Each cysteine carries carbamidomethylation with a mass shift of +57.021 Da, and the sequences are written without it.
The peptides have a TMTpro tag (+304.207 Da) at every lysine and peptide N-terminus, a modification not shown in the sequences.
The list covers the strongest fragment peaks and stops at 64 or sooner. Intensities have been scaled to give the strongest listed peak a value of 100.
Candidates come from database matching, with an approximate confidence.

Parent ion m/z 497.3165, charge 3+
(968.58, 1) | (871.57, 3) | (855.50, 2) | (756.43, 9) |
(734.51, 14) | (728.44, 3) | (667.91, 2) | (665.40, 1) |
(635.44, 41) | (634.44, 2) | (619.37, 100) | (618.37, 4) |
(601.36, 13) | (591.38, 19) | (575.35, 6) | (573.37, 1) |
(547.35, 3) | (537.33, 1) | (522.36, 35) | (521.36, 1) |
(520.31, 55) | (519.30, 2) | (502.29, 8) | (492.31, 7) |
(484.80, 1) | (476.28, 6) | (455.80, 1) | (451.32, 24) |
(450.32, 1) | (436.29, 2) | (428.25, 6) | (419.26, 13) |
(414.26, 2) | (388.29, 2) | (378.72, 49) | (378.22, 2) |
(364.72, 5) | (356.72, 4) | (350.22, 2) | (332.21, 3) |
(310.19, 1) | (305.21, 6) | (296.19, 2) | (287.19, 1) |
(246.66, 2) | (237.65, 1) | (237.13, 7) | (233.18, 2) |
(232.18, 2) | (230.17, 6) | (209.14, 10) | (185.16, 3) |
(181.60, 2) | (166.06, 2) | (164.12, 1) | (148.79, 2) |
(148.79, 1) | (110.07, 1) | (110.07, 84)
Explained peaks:
ion	m/z
Imm-H	110.07
VH-CO internal	209.14
VH internal	237.13
intact tag	305.21
HVL internal	350.22
b4^2+	378.72
b1	419.26
b5^2+	428.25
y5^2+	436.29
y1	451.32
b6-NH3^2+	476.28
b6^2+	484.80
a2	492.31
b2-H2O	502.29
b2	520.31
y2	522.36
a3	591.38
b3-H2O	601.36
b3	619.37
y3	635.44
a4	728.44
y4	734.51
b4	756.43
b5	855.50
y5	871.57
b6	968.58
Likeliest peptide: NTVHVLAK
Probability: 0.99
Modified residues: only the fixed ones
Theoretical neutral mass: 1488.9273 Da
Source protein: Uricase (Uox, P25688)
Order not fixed by the main ion series: none

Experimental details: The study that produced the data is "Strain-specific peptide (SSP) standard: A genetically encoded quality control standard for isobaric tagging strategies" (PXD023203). Sampled organism(s): Mus musculus. Recorded for this sample: material: liver; mixed channels: liver from 8 mouse strains (129S1/SvImJ, A/J, C57BL/6J, CAST/EiJ, NOD/ShiLtJ, NZO/HlLtJ, PWK/PhJ, WSB/EiJ). The digest was prepared with trypsin. MS2 spectra: HCD, acquired on Orbitrap Eclipse.